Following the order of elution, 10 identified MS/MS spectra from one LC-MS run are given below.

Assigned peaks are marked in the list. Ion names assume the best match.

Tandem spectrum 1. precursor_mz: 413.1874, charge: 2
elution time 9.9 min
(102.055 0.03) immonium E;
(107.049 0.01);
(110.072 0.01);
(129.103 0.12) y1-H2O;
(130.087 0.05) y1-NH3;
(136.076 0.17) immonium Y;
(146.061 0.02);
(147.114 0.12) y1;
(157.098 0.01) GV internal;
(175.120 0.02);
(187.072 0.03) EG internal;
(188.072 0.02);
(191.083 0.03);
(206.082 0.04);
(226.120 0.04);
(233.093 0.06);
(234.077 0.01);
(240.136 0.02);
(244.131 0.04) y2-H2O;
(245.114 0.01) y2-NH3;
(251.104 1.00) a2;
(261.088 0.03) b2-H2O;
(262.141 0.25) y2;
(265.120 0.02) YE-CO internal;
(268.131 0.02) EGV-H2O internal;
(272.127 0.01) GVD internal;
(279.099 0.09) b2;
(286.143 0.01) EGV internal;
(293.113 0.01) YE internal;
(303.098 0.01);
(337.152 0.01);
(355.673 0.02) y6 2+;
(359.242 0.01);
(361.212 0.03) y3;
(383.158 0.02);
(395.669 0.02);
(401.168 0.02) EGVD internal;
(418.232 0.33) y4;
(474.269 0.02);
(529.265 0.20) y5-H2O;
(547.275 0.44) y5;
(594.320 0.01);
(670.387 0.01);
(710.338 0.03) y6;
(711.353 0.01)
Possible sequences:
- DYEGVDK, probability 99%
Molecular formula: C35H52N8O15; Calculated monoisotopic mass: 824.3552 Da; Error: +6.1 ppm; Cleavages seen: 6 of 6; Source protein: Iron-containing alcohol dehydrogenase (GFC01_00315, A0A6N7IMC2); Position in protein: 123-129

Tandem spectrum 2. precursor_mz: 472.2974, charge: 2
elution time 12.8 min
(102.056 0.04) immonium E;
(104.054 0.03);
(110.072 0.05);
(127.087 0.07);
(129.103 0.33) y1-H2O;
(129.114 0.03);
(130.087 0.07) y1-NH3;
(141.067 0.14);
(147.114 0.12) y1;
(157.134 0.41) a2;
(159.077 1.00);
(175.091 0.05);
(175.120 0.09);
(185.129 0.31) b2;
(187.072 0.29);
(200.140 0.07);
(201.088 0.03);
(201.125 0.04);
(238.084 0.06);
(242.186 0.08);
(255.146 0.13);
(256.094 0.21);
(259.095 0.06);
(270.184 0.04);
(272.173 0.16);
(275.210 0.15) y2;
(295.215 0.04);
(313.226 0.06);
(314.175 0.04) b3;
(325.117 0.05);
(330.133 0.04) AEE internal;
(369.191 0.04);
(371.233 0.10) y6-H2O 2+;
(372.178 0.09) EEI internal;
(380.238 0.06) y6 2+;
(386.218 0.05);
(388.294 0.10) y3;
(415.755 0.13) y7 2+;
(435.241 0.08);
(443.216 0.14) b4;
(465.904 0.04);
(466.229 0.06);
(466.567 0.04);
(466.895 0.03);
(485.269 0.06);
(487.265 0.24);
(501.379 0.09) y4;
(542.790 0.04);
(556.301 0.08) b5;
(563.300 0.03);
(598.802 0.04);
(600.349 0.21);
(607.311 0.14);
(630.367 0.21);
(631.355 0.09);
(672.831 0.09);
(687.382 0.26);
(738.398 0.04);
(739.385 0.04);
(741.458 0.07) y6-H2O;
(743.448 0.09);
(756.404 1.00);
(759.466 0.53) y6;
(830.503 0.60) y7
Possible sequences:
- LAEEIIKK, probability 99%
Molecular formula: C43H78N10O13; Calculated monoisotopic mass: 942.5750 Da; Error: +5.6 ppm; Cleavages seen: 7 of 7

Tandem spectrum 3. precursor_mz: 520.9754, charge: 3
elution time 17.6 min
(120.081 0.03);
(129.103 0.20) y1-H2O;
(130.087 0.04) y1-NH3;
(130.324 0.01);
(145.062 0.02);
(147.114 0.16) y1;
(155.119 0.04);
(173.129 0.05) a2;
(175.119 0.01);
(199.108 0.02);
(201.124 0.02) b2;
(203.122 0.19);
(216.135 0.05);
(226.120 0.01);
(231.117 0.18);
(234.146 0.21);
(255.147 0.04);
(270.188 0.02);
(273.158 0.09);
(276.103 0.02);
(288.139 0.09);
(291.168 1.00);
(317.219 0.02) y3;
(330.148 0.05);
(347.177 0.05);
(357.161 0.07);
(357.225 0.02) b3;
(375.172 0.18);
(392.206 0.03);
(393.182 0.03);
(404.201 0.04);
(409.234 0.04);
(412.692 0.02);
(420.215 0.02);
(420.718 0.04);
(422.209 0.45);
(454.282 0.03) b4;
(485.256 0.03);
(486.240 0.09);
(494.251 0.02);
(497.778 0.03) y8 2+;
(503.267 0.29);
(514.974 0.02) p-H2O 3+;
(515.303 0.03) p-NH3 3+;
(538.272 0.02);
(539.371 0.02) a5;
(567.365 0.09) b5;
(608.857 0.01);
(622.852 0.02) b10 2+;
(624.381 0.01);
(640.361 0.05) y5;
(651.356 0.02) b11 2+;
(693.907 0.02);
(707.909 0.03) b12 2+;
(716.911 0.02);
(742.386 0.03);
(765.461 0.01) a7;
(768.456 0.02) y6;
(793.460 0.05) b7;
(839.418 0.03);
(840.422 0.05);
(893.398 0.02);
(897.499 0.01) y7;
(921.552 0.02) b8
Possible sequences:
- SLRPLPEKWHGLK, probability 99%
Molecular formula: C73H117N21O17; Calculated monoisotopic mass: 1559.8936 Da; Error: +6.9 ppm; Cleavages seen: 10 of 12; Source protein: Lysine--tRNA ligase (lysS, A0A6N7IPM2); Position in protein: 141-153

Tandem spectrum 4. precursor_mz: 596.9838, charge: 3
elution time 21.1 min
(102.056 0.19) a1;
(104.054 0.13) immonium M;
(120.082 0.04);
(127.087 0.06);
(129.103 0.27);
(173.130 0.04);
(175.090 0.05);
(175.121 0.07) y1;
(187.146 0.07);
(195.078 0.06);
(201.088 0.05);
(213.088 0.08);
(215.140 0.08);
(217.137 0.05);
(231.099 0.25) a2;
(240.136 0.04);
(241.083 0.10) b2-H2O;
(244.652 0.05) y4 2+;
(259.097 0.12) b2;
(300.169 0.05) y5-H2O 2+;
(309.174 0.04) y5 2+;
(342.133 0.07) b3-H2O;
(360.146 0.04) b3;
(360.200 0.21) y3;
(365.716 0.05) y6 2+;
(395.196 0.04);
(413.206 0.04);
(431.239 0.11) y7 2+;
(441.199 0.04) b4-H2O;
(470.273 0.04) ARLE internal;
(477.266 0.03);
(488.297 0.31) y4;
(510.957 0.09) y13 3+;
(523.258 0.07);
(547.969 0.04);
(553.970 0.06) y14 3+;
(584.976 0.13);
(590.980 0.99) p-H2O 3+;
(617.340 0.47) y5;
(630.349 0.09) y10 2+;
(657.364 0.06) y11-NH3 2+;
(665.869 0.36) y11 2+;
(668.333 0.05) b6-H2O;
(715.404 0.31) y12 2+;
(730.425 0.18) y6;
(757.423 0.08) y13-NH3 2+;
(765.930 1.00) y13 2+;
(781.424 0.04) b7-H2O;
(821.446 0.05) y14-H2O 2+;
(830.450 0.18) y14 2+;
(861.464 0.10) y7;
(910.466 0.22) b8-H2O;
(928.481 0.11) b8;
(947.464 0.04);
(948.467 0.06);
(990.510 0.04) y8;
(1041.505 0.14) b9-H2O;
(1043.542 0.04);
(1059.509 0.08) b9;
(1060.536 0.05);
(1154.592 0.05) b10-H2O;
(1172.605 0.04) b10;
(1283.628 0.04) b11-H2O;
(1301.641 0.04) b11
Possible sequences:
- EETVARLEMIEKGQR, probability 99%
Molecular formula: C74H129N23O26S; Calculated monoisotopic mass: 1787.9200 Da; Error: +5.4 ppm; Cleavages seen: 12 of 14; Source protein: Iron-only hydrogenase maturation protein HydG (SAMN02745219_01259, A0A1M6ENG3); Position in protein: 452-466

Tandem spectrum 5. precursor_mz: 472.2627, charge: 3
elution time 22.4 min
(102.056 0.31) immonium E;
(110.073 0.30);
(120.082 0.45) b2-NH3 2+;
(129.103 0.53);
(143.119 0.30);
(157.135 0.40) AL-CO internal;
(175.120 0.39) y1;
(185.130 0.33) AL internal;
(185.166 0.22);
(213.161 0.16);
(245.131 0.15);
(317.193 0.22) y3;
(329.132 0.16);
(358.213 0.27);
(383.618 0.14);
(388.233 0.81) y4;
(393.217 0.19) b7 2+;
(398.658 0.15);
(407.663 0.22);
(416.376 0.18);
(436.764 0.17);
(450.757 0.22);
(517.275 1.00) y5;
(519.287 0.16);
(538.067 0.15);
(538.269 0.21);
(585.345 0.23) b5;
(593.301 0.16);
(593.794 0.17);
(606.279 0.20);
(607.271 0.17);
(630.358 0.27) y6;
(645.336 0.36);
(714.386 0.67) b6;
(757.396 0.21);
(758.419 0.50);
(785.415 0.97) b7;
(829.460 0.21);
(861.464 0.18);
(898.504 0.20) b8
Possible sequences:
- VRITDEALEAAAR, probability 99%
Molecular formula: C59H103N19O21; Calculated monoisotopic mass: 1413.7576 Da; Error: +6.1 ppm; Cleavages seen: 7 of 12

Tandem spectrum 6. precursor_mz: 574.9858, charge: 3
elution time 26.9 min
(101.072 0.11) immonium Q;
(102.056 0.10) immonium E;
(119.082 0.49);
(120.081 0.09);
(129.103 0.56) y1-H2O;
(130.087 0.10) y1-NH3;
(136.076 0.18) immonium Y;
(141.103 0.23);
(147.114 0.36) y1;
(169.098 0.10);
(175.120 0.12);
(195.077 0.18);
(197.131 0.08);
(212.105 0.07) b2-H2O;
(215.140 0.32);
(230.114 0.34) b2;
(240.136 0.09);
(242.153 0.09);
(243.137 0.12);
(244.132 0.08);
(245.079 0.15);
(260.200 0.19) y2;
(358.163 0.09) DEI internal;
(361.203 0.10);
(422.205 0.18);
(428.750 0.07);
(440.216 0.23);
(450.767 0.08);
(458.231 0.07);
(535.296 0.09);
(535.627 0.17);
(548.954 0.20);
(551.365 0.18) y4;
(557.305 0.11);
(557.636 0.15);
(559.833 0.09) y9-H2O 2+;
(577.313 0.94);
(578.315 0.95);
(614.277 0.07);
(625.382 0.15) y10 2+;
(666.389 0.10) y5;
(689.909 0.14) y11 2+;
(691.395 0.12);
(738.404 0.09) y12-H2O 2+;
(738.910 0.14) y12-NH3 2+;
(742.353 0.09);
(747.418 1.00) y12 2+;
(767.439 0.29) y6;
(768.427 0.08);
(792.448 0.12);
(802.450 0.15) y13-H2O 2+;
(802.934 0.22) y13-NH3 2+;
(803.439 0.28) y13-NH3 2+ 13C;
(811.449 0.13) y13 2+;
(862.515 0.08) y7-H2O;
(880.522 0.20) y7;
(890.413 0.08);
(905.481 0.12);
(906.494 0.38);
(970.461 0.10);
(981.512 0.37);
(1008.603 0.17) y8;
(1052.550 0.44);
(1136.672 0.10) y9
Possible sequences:
- TQDEIQKLTDKYIK, probability 99%
Molecular formula: C76H127N19O26; Calculated monoisotopic mass: 1721.9200 Da; Error: +9.0 ppm; Cleavages seen: 12 of 13; Source protein: Ribosome-recycling factor (frr, A0A1M6B384); Position in protein: 157-170

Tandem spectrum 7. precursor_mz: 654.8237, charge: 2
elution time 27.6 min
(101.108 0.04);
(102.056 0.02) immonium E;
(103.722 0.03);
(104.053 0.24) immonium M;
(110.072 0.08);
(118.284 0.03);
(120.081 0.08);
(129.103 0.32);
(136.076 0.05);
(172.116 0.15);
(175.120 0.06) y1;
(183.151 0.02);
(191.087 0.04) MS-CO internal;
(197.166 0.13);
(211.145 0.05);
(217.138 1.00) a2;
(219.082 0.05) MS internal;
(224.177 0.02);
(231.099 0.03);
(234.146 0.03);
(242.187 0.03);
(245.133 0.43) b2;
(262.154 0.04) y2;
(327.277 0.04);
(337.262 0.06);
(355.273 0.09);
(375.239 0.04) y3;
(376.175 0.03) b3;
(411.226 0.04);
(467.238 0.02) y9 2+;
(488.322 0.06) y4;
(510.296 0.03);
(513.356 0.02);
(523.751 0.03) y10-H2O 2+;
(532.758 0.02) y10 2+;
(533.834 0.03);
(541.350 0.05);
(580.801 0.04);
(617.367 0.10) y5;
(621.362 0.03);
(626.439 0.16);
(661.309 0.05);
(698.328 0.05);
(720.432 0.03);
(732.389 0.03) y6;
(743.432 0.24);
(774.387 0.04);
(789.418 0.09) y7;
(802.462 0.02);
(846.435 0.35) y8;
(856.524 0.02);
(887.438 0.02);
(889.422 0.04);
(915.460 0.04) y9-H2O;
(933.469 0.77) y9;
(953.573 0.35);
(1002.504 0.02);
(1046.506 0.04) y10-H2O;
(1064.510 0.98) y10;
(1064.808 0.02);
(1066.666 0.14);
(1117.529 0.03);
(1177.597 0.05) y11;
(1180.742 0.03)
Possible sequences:
- MIMSGGDELLSR, probability 99%
Molecular formula: C53H93N15O19S2; Calculated monoisotopic mass: 1307.6214 Da; Error: +8.8 ppm; Cleavages seen: 11 of 11; Source protein: acetate--CoA ligase (SAMN02745219_02301, A0A1M6IEE4); Position in protein: 304-315

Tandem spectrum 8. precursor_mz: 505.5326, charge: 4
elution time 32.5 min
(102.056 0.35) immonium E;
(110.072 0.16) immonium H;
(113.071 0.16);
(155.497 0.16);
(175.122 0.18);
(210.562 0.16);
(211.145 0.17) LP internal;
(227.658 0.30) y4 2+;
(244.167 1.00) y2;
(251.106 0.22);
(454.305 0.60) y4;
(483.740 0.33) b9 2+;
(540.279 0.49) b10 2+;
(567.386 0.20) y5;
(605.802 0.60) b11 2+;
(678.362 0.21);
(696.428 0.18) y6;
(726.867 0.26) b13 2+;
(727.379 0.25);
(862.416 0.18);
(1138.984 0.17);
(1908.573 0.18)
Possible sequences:
- LNKDDSVHGIMIELPLPK, probability 90%
Molecular formula: C90H151N23O27S; Calculated monoisotopic mass: 2018.0870 Da; Error: +7.0 ppm; Cleavages seen: 7 of 17; Source protein: Bifunctional protein FolD (folD, A0A1M6I5N1); Position in protein: 85-102

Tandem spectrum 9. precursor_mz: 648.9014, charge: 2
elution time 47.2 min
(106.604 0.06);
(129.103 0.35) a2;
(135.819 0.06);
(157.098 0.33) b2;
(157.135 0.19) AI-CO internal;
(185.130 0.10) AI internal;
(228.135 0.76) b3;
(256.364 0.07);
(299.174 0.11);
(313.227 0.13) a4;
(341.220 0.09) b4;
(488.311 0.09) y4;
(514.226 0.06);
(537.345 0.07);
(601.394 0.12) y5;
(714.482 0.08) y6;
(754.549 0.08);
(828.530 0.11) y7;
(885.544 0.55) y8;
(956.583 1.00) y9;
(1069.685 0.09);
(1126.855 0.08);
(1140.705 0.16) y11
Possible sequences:
- GVAIAGNLLDLLK, probability 99%
Molecular formula: C59H105N15O17; Calculated monoisotopic mass: 1295.7813 Da; Error: +5.4 ppm; Cleavages seen: 8 of 12; Source protein: PmbA protein (SAMN02745219_01742, A0A1M6GI57); Position in protein: 404-416

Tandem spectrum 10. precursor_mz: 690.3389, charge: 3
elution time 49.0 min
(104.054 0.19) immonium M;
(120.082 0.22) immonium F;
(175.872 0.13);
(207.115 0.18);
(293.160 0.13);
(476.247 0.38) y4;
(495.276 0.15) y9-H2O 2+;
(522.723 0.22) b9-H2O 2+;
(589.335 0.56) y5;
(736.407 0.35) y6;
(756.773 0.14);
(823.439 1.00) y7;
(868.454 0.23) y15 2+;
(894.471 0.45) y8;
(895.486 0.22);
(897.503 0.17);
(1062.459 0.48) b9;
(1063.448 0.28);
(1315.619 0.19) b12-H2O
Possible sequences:
- SDMEDRLSQLASFLEATR, probability 90%
Molecular formula: C86H141N25O32S; Calculated monoisotopic mass: 2067.9895 Da; Error: +2.6 ppm; Cleavages seen: 7 of 17; Source protein: Uncharacterized protein (SAMN02745219_03229, A0A1M6LST7); Position in protein: 24-41

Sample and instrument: Taxonomy: Desulfofundulus sp. TPOSR. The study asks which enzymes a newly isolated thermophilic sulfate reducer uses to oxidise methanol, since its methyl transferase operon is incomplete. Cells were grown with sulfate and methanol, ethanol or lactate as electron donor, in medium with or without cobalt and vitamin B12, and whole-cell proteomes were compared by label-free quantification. Cell pellets sonicated in Tris-HCl, reduced (DTT), denatured (urea), alkylated (acrylamide), protein aggregation capture on magnetic beads, trypsin digestion, C8 cleanup; nanoLC C18 50 min gradient, Orbitrap Exploris 480 MS/MS, label-free quantification. Experimental condition: strain: TPOSR (DSM 110707); genome: GCF_011393055.1; material: cells; treatment: methanol (20 mM) as electron donor; time: mid-exponential phase. For digestion, trypsin was used. These are HCD spectra acquired on Orbitrap Exploris 480.